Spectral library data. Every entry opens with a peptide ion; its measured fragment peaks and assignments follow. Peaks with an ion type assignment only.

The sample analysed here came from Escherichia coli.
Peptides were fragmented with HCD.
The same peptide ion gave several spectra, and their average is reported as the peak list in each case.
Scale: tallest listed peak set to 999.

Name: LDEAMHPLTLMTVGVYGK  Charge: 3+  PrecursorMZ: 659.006
136.076 401 immonium Y
147.113 344 y1
186.124 196 y2-H2O
201.123 972 a2
204.134 582 y2
229.118 774 b2
258.145 161 internal TVG
316.113 207 internal DEA
340.144 153 internal AMH
367.197 999 y3
469.186 190 internal EAMH
523.287 811 y5
622.355 371 y6
697.296 259 b6
723.403 593 y7
854.443 330 y8
990.469 266 b9-H2O
1008.482 244 b9
1068.575 146 y10
1121.563 152 b10
1278.712 543 y12
Certainty: 0.99

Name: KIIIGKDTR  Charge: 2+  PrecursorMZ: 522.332
74.061 51 immonium T
84.081 999 immonium K-NH3
86.097 284 immonium L/I
101.108 130 a1
112.087 33 immonium R-NH3
158.092 26 y1-NH3
175.119 183 y1
199.181 109 internal II-CO
224.176 59 b2-H2O
225.160 61 b2-NH3
227.176 58 internal II
242.186 94 b2
276.167 908 y2
327.276 56 a3
337.261 54 b3-H2O
355.271 89 b3
401.743 108 y7²⁺
440.359 54 a4
468.356 45 b4
576.310 327 y5
689.394 335 y6
750.487 63 b7-H2O
768.498 81 b7
802.478 471 y7
915.561 115 y8
Certainty: 0.99

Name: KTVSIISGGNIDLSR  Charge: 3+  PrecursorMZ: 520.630
145.061 93 internal SG
172.072 59 internal GN
175.120 248 y1
229.094 64 internal GGN
245.126 73 y2-NH3
262.152 153 y2
316.126 75 internal SGGN
375.237 497 y3
398.241 58 b4-H2O
416.254 73 b4
490.264 999 y4
501.343 83 a5
511.327 241 b5-H2O
529.337 627 b5
603.349 258 y5
624.411 66 b6-H2O
642.423 174 b6
717.391 135 y6
729.446 51 b7
757.387 73 y7-NH3
774.413 140 y7
814.409 115 y8-NH3
831.435 254 y8
843.499 136 b9
901.442 195 y9-NH3
918.467 478 y9
957.540 179 b10
Certainty: 0.99

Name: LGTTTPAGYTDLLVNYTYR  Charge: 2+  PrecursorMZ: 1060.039
136.076 176 immonium Y
159.077 84 internal GT
169.098 130 internal PA
171.113 114 b2
175.120 158 y1
185.092 218 internal TT-H2O
203.103 53 internal TT
226.119 129 internal PAG
254.150 136 b3-H2O
272.161 134 b3
327.203 57 internal LVN
338.183 72 y2
355.198 138 b4-H2O
389.182 77 internal PAGY
421.216 52 y3-H2O
439.232 152 y3
456.246 217 b5-H2O
602.295 100 y4
605.257 91 internal PAGYTD
716.337 297 y5
815.406 281 y6
823.416 230 y14²⁺
873.938 52 y15²⁺
928.490 228 y7
1041.575 256 y8
1156.602 165 y9
1257.650 317 y10
1420.711 127 y11
1477.734 277 y12
1548.771 122 y13
1628.800 51 y14-NH3
1645.827 999 y14
1746.872 64 y15
Certainty: 0.99